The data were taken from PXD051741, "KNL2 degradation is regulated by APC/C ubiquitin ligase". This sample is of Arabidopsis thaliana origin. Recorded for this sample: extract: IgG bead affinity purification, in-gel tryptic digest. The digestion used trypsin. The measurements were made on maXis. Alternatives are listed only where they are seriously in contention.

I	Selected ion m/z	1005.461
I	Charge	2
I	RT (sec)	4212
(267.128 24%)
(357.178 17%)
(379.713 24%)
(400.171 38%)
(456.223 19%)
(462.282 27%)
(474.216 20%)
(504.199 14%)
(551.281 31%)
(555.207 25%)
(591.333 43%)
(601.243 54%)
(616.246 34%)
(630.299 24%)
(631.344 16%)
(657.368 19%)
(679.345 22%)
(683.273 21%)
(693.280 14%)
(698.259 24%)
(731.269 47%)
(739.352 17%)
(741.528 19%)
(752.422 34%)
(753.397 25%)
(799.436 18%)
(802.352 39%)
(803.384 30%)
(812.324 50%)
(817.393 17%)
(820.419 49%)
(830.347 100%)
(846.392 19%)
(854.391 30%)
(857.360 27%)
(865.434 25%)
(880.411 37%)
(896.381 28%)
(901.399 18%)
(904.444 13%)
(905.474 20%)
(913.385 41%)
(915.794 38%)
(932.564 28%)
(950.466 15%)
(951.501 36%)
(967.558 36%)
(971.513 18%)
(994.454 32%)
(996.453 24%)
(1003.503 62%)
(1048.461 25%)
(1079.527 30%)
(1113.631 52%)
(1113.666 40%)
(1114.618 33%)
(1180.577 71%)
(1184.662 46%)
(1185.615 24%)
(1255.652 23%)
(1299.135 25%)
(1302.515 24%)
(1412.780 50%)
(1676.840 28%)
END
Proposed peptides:
- (ac)-IEDTDDVTEEMVETTLK: low, 40%
Measured neutral mass: 2008.907 Da
Peak assignments: y(5) 591.333, y(9) 1079.527, y(10) 1180.577, b(3) 400.171, b(5) 616.246, b(6) 731.269, b(7) 830.347, y(15)-H2O++ 854.391, b(7)-H2O 812.324, b(8)-H2O 913.385, b(11)-H2O 1302.515, prec-H2O++ 996.453